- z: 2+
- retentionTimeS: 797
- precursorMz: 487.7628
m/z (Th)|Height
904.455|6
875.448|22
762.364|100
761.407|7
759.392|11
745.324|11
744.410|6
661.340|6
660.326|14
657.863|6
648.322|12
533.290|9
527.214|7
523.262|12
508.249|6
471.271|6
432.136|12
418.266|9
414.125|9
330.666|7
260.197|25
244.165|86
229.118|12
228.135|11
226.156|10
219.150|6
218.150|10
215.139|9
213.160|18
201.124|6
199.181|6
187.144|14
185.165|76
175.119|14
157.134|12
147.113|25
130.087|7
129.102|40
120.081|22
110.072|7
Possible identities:
1. VINDDSIAK (prob. 99%)
Formula: C41H71N11O16
Monoisotopic mass: 973.5080 Da
Error: +3.1 ppm
Intensity explained: 52%
Backbone bonds with an ion: 7 of 8
Taxon: Cellulophaga lytica
Measured neutral mass: 973.511 Da
Residues whose order the peaks leave open: S6-I7
Explained peaks:
m/z 147.113: y1
m/z 218.150: y2
m/z 418.266: y4
m/z 533.290: y5
m/z 648.322: y6
m/z 762.364: y7
m/z 875.448: y8
m/z 213.160: b2
m/z 129.102: y1-18
m/z 130.087: y1-17
m/z 201.124: y2-17
m/z 185.165: a2
m/z 228.135: int(IN)
m/z 432.136: int(NDDS)

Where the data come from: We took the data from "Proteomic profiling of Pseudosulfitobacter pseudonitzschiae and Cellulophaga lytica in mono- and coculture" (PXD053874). The study covers Cellulophaga lytica and Pseudosulfitobacter pseudonitzschiae. Experimental condition: material: cells from agar colonies; medium: RMAR agar (1.2% agar). Proteins were digested with trypsin. Fragmentation was carried out by HCD, with Orbitrap Exploris 480 as the instrument.